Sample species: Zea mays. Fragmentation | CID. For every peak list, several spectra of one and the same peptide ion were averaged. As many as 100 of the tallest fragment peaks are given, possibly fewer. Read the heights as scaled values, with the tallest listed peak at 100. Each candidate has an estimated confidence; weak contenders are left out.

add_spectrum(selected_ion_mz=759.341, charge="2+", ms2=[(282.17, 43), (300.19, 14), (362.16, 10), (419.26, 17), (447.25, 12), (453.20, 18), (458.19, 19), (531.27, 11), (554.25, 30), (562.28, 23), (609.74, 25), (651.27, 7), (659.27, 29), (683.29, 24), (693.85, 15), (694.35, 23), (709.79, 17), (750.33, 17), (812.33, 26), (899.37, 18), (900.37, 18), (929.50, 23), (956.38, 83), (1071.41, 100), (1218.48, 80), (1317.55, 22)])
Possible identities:
1) VTVFDGSEETYDR (almost certain, 99%)
Mods: none
Formula: C65H96N16O26
Bonds covered: 10 of 12
Peak labels: [(282.17, "b3-H2O"), (300.19, "b3"), (362.16, "int. VFD"), (419.26, "a4"), (447.25, "b4"), (453.20, "y3"), (554.25, "y4"), (562.28, "b5"), (609.74, "y10^2+"), (659.27, "y11^2+"), (683.29, "y5"), (709.79, "y12^2+"), (750.33, "parent-H2O^2+"), (812.33, "y6"), (899.37, "y7"), (900.37, "y7 iso1"), (956.38, "y8"), (1071.41, "y9"), (1218.48, "y10"), (1317.55, "y11")]